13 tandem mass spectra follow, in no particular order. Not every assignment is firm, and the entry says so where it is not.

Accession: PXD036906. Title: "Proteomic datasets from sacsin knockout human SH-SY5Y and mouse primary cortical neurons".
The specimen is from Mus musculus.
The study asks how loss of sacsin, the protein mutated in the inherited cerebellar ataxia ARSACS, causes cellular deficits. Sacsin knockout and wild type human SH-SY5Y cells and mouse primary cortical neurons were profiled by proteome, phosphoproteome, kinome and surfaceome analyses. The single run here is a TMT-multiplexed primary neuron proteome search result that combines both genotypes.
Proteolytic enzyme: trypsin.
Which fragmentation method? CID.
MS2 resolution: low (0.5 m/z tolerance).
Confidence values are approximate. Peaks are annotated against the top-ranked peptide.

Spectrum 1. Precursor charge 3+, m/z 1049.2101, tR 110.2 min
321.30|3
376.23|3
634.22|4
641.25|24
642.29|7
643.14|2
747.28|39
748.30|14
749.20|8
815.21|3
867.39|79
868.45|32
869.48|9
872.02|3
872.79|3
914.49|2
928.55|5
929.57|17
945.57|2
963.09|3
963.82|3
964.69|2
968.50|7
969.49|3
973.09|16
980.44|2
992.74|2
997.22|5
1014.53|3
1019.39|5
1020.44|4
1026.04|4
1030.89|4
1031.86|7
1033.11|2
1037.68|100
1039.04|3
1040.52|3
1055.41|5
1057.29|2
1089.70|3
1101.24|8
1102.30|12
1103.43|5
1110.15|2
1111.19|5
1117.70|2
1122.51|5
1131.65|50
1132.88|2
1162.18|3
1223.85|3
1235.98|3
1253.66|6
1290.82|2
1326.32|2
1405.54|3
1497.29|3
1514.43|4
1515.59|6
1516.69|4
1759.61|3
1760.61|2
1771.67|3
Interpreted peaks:
y1 +K[+229.1629] 376.23
y4 +PPA 641.25
y6 +PE 867.39
y7 +T 968.50
y8 +S 1055.41
b3 +[+229.1629]-C[+57.0215]ML 634.22
b4 +L 747.28
b11 1515.59
y4 iso1 642.29
b4 iso1 748.30
y6 iso1 868.45
y7 iso1 969.49
b11 iso1 1516.69
Top candidate: [+229.1629]-C[+57.0215]MLLPWAPADMLDLSFSTPEPPAK[+229.1629] (confidence 90%)
Calculated mass: 3144.6104 Da; Intensity explained: 39%; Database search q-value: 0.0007; Observed mass: 3144.608 Da; Residues the ladder does not order: C1-L3, P5-M11, L12-F16, P19-E20, P21-A23

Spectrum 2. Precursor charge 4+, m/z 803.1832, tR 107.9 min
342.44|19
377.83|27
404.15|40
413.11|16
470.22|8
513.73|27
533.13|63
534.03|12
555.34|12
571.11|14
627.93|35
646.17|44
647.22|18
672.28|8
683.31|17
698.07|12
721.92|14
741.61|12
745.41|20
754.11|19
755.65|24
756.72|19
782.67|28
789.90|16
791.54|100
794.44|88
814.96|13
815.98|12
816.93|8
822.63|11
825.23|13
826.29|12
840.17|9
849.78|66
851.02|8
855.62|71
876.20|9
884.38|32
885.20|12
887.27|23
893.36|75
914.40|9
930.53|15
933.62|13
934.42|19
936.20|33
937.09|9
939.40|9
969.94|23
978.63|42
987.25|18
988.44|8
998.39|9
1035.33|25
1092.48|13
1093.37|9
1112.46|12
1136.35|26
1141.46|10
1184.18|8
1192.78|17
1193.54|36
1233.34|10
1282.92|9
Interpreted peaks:
y3 +TQR 404.15
y4 +E 533.13
y5 +L 646.17
y6 +V 745.41
y8 +NQ 987.25
y11++ +QDI 672.28
y12++ +V 721.92
y13++ +W 814.96
y15++ +QA 914.40
y16++ +Q 978.63
y17++ +I 1035.33
y18++ +D 1092.48
y19++ +S 1136.35
y20++ +N 1193.54
b3 +[+229.1629]-VIL 555.34
b4 +Q 683.31
b7 +AAN 939.40
b9 +SD 1141.46
b10++ +I 627.93
b13++ +QQA 791.54
b14++ +W 884.38
b15++ +V 934.42
b20++ 1233.34
b21++ +V 1282.92
y4 iso1 534.03
y5 iso1 647.22
y8 iso1 988.44
Top candidate: [+229.1629]-VILQAANSDIQQAWVQDINQVLETQR (confidence 99%)
Calculated mass: 3208.7043 Da; Intensity explained: 45%; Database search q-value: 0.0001; Observed mass: 3208.704 Da; Residues the ladder does not order: V1-L3, Q12-A13, Q16-I18, N19-Q20, T24-R26

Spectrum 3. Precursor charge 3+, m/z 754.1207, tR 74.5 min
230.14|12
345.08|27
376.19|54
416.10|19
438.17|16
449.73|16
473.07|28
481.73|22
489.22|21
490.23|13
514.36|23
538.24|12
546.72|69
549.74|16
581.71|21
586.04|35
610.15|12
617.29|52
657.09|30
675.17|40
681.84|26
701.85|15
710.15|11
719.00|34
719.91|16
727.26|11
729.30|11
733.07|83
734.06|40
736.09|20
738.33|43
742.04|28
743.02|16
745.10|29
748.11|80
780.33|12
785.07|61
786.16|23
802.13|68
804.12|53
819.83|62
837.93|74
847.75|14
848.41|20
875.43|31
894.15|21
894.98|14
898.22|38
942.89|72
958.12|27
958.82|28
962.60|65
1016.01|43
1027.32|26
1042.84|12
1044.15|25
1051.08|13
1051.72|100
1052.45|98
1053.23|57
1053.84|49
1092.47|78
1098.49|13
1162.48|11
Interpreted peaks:
y1 +K[+229.1629] 376.19
y2 +K[+229.1629] 733.07
y3 +A 804.12
y4 +A 875.43
y4++ 438.17
y5 +S 962.60
y5++ 481.73
y6++ +L 538.24
y7 +S 1162.48
y7++ 581.71
y8++ +A 617.29
y9++ +E 681.84
y10++ +L 738.33
y11++ +Q 802.13
y12++ +A 837.93
y13++ +I 894.15
y14++ +Q 958.82
b1 +[+229.1629]-D 345.08
b2 +Q 473.07
b3 +I 586.04
b4 +A 657.09
b5 +Q 785.07
b6 +L 898.22
b7 +E 1027.32
b7++ 514.36
b8 +A 1098.49
b8++ 549.74
b14++ 942.89
y10-H2O++ or b12++ 729.30
precursor-H2O+++ 748.11
y2 iso1 734.06
b5 iso1 786.16
Top candidate: [+229.1629]-DQIAQLEASLSAAK[+229.1629]K[+229.1629] (confidence 99%)
Calculated mass: 2259.3407 Da; Intensity explained: 54%; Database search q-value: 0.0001; Observed mass: 2259.340 Da; Residues the ladder does not order: none

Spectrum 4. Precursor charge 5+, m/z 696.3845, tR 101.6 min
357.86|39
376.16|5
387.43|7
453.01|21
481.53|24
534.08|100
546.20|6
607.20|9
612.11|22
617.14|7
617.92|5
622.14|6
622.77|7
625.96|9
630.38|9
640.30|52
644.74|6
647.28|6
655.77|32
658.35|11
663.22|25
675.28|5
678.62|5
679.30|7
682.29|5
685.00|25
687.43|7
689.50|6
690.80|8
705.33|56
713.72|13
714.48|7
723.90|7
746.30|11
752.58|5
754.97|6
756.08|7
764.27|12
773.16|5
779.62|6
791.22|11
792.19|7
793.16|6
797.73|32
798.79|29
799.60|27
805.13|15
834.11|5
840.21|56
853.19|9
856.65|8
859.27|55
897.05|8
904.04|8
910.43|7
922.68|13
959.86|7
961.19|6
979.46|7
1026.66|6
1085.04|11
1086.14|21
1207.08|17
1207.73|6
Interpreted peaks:
y1 +K[+229.1629] 376.16
y5++ 357.86
y9++ 534.08
y10++ +R 612.11
y11++ +S 655.77
y14++ +SLV 805.13
y23+++ 840.21
y24+++ +G 859.27
b5 791.22
b6++ +L 453.01
b7++ +G 481.53
b19++ 1085.04
b21++ +SR 1207.08
b5 iso1 792.19
Top candidate: [+229.1629]-TPESFLGPNAALVDLDSLVSRPGPTPPGSK[+229.1629] (confidence 90%)
Calculated mass: 3476.8921 Da; Intensity explained: 42%; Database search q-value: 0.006; Observed mass: 3476.886 Da; Residues the ladder does not order: T1-F5, P8-D16, S17-V19, P22-T25, P26-S29

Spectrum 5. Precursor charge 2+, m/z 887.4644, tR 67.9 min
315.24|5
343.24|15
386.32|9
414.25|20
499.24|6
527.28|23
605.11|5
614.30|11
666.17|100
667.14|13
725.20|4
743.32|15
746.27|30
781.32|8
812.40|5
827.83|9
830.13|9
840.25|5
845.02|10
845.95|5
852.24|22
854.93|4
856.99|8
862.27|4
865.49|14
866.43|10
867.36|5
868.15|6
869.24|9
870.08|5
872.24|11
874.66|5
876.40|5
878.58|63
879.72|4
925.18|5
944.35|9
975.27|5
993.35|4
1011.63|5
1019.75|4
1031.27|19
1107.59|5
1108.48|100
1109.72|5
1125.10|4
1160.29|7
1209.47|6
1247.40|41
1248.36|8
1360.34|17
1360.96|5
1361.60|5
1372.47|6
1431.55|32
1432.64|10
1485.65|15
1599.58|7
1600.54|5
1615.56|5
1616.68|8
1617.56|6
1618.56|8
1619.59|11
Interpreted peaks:
y5 666.17
y6 +D 781.32
y7 +Y 944.35
y8 +S 1031.27
y9 +E 1160.29
y10 +S 1247.40
y12 +AI 1431.55
b1 +[+229.1629]-L 343.24
b2 +A 414.25
b3 +I 527.28
b4 +S 614.30
b5 +E 743.32
b7 +SY 993.35
b8 +D 1108.48
b9 +T 1209.47
b10 +Y 1372.47
b11 +I 1485.65
b12 +N 1599.58
b5-H2O 725.20
b6-H2O 812.40
a1 315.24
a2 386.32
a3 499.24
precursor-H2O++ 878.58
y5 iso1 667.14
y10 iso1 1248.36
y12 iso1 1432.64
b12 iso1 1600.54
Top candidate: [+229.1629]-LAISESYDTYINR (confidence 99%)
Calculated mass: 1772.9148 Da; Intensity explained: 67%; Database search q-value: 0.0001; Observed mass: 1772.914 Da; Residues the ladder does not order: none

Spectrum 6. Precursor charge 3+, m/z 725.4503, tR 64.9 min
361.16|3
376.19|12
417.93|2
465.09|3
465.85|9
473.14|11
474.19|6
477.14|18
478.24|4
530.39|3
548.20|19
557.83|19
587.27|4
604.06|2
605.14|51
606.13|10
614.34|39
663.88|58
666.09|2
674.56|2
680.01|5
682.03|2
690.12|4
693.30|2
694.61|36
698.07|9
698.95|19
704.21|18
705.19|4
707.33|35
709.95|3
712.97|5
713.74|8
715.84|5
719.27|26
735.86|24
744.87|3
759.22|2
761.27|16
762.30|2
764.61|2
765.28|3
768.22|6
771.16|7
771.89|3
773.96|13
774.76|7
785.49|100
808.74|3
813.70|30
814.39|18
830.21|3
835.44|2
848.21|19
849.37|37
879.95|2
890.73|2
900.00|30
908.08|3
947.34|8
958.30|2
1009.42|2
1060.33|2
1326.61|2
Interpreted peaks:
y1 +K[+229.1629] 376.19
y2 +T 477.14
y3 +A 548.20
y4 +G 605.14
y5 +V 704.21
y6 +G 761.27
y7 +S 848.21
y8 +V 947.34
y13++ 744.87
b7++ 614.34
b8 +V 1326.61
b8++ 663.88
b9++ +S 707.33
b11++ +GV 785.49
b12++ +G 813.70
b13++ +A 849.37
b14++ +T 900.00
b4++ or y8-NH3++ 465.85
b6++ or y10-NH3++ 557.83
b10++ or y13-H2O++ 735.86
precursor-H2O+++ 719.27
y2 iso1 478.24
y4 iso1 606.13
y5 iso1 705.19
y6 iso1 762.30
Top candidate: [+229.1629]-K[+229.1629]VEDLALVSGVGATK[+229.1629] (confidence 99%)
Calculated mass: 2173.3291 Da; Intensity explained: 73%; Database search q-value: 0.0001; Observed mass: 2173.329 Da; Residues the ladder does not order: K1-V2, E3-L7

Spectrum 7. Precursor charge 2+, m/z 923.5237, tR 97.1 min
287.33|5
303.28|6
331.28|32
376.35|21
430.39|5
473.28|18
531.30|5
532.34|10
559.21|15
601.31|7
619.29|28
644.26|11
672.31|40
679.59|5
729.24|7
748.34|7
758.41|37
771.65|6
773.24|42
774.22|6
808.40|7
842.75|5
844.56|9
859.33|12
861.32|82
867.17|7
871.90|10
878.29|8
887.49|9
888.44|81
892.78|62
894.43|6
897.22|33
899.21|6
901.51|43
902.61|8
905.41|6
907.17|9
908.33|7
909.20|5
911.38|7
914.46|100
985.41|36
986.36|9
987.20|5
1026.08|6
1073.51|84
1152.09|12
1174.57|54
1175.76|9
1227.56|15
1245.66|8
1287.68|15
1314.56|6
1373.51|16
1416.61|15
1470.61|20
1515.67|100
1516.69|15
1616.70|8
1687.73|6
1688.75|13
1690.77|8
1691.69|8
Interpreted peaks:
y1 +K[+229.1629] 376.35
y3 +GV 532.34
y4 +S 619.29
y5 +E 748.34
y6 +L 861.32
y8 +PD 1073.51
y9 +T 1174.57
y10 +I 1287.68
y12 +PM 1515.67
y12++ 758.41
b1 +[+229.1629]-T 331.28
b3 +PM 559.21
b4 +I 672.31
b5 +T 773.24
b7 +PD 985.41
b9 +LE 1227.56
b10 +S 1314.56
b12 +GV 1470.61
y4-H2O 601.31
a1 303.28
a3 531.30
a4 or y10++ 644.26
precursor-H2O++ 914.46
b5 iso1 774.22
b7 iso1 986.36
y9 iso1 1175.76
y12 iso1 1516.69
Top candidate: [+229.1629]-TPMITPDLESGVK[+229.1629] (confidence 99%)
Calculated mass: 1845.0323 Da; Intensity explained: 62%; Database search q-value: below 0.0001; Observed mass: 1845.033 Da; Residues the ladder does not order: P2-M3, P6-D7, G11-V12

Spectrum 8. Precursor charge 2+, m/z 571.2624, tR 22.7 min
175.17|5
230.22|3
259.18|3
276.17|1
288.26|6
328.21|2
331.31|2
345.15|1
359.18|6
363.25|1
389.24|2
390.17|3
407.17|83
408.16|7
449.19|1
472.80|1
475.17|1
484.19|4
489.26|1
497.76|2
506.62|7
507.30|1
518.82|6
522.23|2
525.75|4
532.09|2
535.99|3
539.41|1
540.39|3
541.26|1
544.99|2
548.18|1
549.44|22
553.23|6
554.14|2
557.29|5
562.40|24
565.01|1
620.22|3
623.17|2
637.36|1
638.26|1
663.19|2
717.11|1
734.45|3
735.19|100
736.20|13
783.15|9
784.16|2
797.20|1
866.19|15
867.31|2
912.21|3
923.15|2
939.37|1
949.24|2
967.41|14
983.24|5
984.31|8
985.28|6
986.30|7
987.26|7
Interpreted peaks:
y1 +R 175.17
y3 +MT 407.17
y4 +D 522.23
y5 +T 623.17
y6 +C[+57.0215] 783.15
b1 +[+229.1629]-E 359.18
b3 +C[+57.0215]T 620.22
b4 +D 735.19
b5 +M 866.19
b6 +T 967.41
y2-NH3 259.18
y3-NH3 390.17
a1 331.31
precursor-H2O++ 562.40
y3 iso1 408.16
b4 iso1 736.20
y6 iso1 784.16
b5 iso1 867.31
Top candidate: [+229.1629]-EC[+57.0215]TDMTR (confidence 99%)
Calculated mass: 1140.5106 Da; Intensity explained: 67%; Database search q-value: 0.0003; Observed mass: 1140.510 Da; Residues the ladder does not order: none

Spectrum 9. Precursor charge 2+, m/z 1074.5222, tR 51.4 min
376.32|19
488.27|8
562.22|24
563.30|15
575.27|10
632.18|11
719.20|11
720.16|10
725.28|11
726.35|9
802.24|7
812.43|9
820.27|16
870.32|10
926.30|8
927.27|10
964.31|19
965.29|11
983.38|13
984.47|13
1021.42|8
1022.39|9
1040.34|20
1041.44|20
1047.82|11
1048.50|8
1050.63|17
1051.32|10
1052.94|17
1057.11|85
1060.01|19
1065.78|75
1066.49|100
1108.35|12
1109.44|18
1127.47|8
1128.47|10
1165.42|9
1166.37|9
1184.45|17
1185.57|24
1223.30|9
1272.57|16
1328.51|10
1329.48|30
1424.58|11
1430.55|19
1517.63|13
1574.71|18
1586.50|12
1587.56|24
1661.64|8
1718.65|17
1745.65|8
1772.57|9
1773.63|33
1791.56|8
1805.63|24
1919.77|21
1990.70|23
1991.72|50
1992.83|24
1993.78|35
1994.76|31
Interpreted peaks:
y1 +K[+229.1629] 376.32
y2 +W 562.22
y3 +Y 725.28
y4 +S 812.43
y6 +GG 926.30
y7 +G 983.38
y8 +G 1040.34
y9 +S 1127.47
y10 +G 1184.45
y12 +GS 1328.51
b3 +[+229.1629]-NSG 488.27
b4 +S 575.27
b5 +G 632.18
b6 +S 719.20
b7 +T 820.27
b9 +GS 964.31
b10 +G 1021.42
b11 +S 1108.35
b12 +G 1165.42
b17 1586.50
b18 +W 1772.57
y8-H2O 1022.39
y9-H2O 1109.44
b7-H2O 802.24
precursor-H2O++ 1065.78
precursor-NH3++ 1066.49
b9 iso1 965.29
Top candidate: [+229.1629]-NSGSGSTGSGSGGGGSYWK[+229.1629] (confidence 99%)
Calculated mass: 2147.0285 Da; Intensity explained: 40%; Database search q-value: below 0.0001; Observed mass: 2147.030 Da; Residues the ladder does not order: N1-G3, G8-S9

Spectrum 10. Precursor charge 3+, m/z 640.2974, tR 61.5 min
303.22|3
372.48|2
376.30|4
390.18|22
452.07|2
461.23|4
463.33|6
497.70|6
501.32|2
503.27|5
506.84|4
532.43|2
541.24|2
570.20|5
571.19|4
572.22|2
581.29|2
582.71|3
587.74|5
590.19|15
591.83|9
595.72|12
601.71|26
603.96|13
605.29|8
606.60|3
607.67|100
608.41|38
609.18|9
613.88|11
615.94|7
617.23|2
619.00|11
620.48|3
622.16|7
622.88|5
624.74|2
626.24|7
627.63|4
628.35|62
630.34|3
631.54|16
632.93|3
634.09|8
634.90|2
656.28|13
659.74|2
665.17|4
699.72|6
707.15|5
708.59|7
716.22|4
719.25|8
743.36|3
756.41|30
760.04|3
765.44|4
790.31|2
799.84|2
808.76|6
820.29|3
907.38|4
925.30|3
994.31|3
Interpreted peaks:
y3 +SQR 390.18
y4 +L 503.27
y5 +S 590.19
y6 +E 719.25
y7 +T 820.29
y11++ 626.24
b6 925.30
b4-H3PO4 570.20
b9-H2O++ 591.83
b10-H2O++ 656.28
b12-H2O++ 756.41
precursor-H3PO4+++ 607.67
Top candidate: [+229.1629]-TVAS[+79.9663]PC[+57.0215]SSTESLSQR (confidence 90%); or [+229.1629]-T[+79.9663]VASPC[+57.0215]SSTESLSQR (confidence 10%)
The doubt is over which residue is modified.
Calculated mass: 1917.8706 Da; Intensity explained: 38%; Observed mass: 1917.870 Da; Residues the ladder does not order: T1-S4, P5-C6, S13-R15

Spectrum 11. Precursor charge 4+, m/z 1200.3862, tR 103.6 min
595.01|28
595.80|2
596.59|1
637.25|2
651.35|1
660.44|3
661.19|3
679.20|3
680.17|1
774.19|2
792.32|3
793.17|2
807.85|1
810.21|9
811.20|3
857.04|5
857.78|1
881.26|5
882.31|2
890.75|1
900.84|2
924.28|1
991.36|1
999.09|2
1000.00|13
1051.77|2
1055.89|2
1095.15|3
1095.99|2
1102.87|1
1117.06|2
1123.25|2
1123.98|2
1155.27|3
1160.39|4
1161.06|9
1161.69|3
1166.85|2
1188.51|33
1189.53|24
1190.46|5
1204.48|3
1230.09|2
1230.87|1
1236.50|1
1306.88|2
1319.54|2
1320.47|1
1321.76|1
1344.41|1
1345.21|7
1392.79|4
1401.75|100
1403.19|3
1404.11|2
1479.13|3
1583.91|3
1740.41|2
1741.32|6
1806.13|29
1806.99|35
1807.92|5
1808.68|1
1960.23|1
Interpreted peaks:
y5 881.26
y8 +PPL 1188.51
y8++ 595.01
y9 +M 1319.54
y9++ 660.44
y17++ 1000.00
b11++ 857.04
b16++ 1095.15
b31++ 1806.13
y5 iso1 882.31
y8 iso1 1189.53
y9 iso1 1320.47
Top candidate: [+229.1629]-SQQQK[+229.1629]PEEEAVSSSQSPTATEIPGPLGSGLMPPLPFFNK[+229.1629] (confidence 90%)
Calculated mass: 4797.5144 Da; Intensity explained: 36%; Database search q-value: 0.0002; Observed mass: 4797.516 Da; Residues the ladder does not order: S1-V11, S12-S16, P17-I22, P23-L30, P32-L34, P35-K39

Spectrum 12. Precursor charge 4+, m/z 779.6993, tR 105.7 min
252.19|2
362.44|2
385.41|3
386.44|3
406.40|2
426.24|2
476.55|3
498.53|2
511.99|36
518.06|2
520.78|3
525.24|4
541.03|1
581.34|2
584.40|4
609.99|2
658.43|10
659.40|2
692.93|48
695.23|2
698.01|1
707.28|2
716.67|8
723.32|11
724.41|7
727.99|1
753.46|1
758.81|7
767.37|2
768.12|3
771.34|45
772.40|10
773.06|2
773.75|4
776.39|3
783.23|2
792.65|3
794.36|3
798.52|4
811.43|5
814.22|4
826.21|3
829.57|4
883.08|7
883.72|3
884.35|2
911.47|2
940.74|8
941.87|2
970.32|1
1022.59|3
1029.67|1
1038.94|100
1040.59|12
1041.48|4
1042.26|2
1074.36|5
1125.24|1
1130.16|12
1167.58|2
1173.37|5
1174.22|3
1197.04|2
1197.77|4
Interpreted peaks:
y6 723.32
y8 +SK[+229.1629] 1167.58
y8++ 584.40
y13++ 826.21
y14++ +N 883.08
y15++ +D 940.74
y17++ +PV 1038.94
y17+++ 692.93
y18++ +A 1074.36
y18+++ 716.67
y20++ +PT 1173.37
b4 658.43
b5 +I 771.34
b8 +PTA 1040.59
b8-H2O 1022.59
y12-H2O+++ or b8-H2O++ 511.99
b4 iso1 659.40
b5 iso1 772.40
b8 iso1 1041.48
Top candidate: [+229.1629]-SVIEIPTAPVDNVPSAESK[+229.1629]PQIPIR (confidence 99%)
Calculated mass: 3114.7694 Da; Intensity explained: 72%; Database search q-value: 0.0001; Observed mass: 3114.768 Da; Residues the ladder does not order: S1-E4, P6-T7, P9-V10, V13-E17, S18-K19, P20-R25

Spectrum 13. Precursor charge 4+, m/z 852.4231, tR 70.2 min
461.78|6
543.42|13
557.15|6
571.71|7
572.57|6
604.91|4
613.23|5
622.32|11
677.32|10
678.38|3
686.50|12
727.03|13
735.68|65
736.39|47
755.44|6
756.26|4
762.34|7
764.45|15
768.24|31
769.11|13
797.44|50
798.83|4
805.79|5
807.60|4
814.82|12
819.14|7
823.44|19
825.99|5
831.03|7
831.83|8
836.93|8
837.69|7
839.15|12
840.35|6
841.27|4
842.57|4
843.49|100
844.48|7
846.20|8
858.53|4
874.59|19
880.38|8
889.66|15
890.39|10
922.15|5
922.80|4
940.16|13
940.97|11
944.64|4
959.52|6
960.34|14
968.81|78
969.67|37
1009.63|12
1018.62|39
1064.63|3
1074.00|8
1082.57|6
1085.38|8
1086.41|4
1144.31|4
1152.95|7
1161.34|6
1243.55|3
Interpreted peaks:
y14++ 846.20
y15++ +S 889.66
y17++ +GT 968.81
y18++ +V 1018.62
y19++ +Q 1082.57
b5 768.24
b8++ +PGY 543.42
b11++ +GTQ 686.50
b13++ +VG 764.45
b14++ +T 814.82
b15++ +S 858.53
y14-H3PO4++ 797.44
y18-H2O++ 1009.63
b5 iso1 769.11
Top candidate: [+229.1629]-LLTPNPGYGTQVGTSPAPTT[+79.9663]PTEEEDLRR (confidence 70%); or [+229.1629]-LLTPNPGYGTQVGTSPAPT[+79.9663]TPTEEEDLRR (confidence 20%); or [+229.1629]-LLTPNPGYGTQVGTSPAPTTPT[+79.9663]EEEDLRR (confidence 5%)
The doubt is over which residue is modified.
Observed mass: 3405.663 Da